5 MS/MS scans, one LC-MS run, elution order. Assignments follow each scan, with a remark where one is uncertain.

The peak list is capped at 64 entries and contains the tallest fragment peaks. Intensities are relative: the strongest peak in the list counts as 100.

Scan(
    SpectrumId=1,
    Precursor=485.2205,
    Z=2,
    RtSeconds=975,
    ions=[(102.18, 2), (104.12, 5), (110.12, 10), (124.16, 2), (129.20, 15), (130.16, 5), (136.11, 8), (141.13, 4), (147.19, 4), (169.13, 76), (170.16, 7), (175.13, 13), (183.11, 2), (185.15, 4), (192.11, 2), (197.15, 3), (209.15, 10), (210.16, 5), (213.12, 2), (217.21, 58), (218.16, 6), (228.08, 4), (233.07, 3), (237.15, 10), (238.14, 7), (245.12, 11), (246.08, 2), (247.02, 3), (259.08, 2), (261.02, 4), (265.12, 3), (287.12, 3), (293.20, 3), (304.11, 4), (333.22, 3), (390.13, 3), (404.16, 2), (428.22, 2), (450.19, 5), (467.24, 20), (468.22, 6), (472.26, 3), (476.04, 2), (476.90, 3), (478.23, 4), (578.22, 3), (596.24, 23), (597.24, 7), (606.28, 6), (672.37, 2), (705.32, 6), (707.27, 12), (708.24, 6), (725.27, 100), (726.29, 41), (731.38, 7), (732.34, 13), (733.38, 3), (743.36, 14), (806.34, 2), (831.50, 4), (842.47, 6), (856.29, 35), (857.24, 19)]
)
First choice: LMEEYER
Match probability: 98%
Modifications: none; Organism: Homo sapiens; Neutral mass: 968.426 Da
Peak assignments: y5 at 725.27; a2 at 217.21; y5 isotope at 726.29; y6 at 856.29; y4 at 596.24; y3 at 467.24; y6 isotope at 857.24; y1 at 175.13; y5-18 at 707.27; b2 at 245.12; immonium Y at 136.11; y4 isotope at 597.24; y3 isotope at 468.22; immonium M at 104.12; y3-17 at 450.19; y2 at 304.11; y4-18 at 578.22; y2-17 at 287.12

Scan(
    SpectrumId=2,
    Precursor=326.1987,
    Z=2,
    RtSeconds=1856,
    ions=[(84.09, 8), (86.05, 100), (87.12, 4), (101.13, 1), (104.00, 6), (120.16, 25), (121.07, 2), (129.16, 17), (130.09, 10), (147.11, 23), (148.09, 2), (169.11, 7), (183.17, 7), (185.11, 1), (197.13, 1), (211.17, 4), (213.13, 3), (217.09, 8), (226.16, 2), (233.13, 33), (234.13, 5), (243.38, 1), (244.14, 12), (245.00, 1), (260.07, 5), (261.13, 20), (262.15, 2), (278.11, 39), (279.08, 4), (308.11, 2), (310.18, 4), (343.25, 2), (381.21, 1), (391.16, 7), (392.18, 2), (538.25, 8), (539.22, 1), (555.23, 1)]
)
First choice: no reliable match
Neutral mass: 650.383 Da

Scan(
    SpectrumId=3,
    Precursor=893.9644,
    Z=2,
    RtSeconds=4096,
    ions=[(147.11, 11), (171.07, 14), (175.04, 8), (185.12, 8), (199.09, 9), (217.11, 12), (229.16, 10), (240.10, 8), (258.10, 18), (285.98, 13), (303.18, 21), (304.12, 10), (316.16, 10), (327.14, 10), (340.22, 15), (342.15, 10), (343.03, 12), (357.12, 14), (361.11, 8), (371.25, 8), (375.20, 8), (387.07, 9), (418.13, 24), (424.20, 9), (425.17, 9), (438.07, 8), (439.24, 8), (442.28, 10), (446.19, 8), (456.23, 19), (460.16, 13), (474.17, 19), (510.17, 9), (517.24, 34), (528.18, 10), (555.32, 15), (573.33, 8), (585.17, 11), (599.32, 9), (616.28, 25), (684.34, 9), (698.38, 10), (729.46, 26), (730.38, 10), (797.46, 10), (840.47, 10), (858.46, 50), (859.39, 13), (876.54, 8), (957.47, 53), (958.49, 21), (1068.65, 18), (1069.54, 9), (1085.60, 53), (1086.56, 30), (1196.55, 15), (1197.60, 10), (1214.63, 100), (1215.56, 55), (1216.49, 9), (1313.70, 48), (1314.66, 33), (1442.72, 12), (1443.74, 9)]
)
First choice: RTWEERVC[Carbamidomethyl]WPVLR
Match probability: 50%
Lower-ranked matches: DEIKSQELNLEGQRK [30%]; something unlisted [20%]
Neutral mass: 1785.914 Da
Peak assignments (first sequence): y9 at 1214.63; y9 isotope at 1215.56; b7 at 957.47; y8 at 1085.60; b6 at 858.46; y8 isotope at 1086.56; b7 isotope at 958.49; b2 at 258.10; b4-18 at 555.32; b6 isotope at 859.39; b6-18 at 840.47; b5-18 at 684.34; y1 at 175.04; b2-18 at 240.10; b4 at 573.33

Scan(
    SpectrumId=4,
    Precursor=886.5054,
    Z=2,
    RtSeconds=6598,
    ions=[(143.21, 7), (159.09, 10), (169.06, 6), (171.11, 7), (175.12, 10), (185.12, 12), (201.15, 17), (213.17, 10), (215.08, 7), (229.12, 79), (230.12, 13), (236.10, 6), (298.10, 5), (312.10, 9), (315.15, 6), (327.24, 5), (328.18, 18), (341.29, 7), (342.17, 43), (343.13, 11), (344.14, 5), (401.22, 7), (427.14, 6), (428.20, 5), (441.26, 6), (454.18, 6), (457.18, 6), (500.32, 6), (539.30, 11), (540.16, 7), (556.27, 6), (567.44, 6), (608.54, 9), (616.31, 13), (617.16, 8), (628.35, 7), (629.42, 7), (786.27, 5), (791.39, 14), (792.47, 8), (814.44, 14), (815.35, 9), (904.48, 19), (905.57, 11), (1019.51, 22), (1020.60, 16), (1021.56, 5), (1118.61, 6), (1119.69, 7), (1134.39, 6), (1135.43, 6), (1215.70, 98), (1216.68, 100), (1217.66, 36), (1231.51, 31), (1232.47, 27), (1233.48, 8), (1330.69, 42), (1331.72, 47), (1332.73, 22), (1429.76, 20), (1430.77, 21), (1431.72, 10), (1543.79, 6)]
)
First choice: no confident match
Neutral mass: 1770.996 Da

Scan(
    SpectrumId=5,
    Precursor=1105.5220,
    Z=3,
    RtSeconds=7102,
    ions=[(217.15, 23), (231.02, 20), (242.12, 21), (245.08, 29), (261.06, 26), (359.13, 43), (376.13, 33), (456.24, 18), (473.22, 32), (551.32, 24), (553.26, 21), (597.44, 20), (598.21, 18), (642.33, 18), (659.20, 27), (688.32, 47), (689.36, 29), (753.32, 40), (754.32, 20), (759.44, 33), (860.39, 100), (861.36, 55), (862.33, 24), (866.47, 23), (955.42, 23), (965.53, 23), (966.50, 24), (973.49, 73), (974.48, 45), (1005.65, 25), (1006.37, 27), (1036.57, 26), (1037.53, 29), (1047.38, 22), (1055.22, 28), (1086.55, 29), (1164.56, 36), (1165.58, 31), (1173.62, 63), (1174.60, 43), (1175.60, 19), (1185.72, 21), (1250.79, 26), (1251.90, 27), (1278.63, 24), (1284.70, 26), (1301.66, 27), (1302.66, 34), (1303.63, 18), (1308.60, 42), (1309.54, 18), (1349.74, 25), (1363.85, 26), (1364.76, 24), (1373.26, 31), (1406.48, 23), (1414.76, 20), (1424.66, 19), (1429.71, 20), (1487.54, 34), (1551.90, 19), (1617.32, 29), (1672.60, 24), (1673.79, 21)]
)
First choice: no confident match
Neutral mass: 3313.544 Da

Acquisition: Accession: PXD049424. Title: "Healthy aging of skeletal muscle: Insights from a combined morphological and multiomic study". The sample originates from Homo sapiens. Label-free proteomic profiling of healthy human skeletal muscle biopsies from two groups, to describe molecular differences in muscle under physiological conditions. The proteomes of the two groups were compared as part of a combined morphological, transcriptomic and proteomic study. Conditions of this sample: material: skeletal muscle biopsy; clinical group: healthy (no neuromuscular disorder); extract: whole tissue protein lysate, tryptic digest. Protein digestion was performed with trypsin. The measurements used Orbitrap Fusion Lumos as the mass spectrometer and HCD for fragmentation. Fragment m/z values are accurate only to about 0.5.